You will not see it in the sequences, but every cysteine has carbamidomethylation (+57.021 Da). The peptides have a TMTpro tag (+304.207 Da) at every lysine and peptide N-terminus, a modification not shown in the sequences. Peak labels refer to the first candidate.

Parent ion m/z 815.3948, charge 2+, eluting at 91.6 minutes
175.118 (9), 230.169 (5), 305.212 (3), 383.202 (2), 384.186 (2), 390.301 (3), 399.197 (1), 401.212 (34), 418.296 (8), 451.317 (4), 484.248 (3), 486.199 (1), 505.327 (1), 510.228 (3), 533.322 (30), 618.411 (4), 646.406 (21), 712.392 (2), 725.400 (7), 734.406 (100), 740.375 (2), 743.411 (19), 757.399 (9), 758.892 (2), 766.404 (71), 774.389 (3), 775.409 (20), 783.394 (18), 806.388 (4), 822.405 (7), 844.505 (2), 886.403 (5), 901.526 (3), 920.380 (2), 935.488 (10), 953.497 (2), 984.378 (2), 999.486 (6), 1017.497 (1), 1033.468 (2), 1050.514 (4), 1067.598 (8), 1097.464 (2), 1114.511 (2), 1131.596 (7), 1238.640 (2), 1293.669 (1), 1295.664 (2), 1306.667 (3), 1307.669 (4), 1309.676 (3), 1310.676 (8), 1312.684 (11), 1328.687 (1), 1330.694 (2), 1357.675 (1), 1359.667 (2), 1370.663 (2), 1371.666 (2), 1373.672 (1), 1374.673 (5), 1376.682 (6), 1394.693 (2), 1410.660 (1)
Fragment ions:
y1 175.118
y3 401.212
y8 984.378
y9 1097.464
b1 418.296
b2 533.322
b3 646.406
b5 844.505
b6 901.526
y3-H2O 383.202
y3-NH3 384.186
y4-H3PO4 484.248
y8-H3PO4 886.403
y8-CH4SO 920.380
y9-H3PO4 999.486
y9-CH4SO 1033.468
y10-H3PO4 1114.511
b8-H3PO4 1131.596
a1 390.301
a2 505.327
a3 618.411
prec-H3PO4 2+ 766.404
prec-CH4SO 2+ 783.394
prec-H2O 2+ 806.388
tag ion 305.212
Assignment: LDIPTGM[+15.9949]T[+79.9663]PER
Match probability: 99%
Monoisotopic mass: 1628.7806 Da; Share of listed intensity explained: 48%; Backbone bonds with an ion: 7 of 10; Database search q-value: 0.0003

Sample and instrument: Experimental condition: fraction: 6. enzyme=trypsin. The fragmentation method was HCD.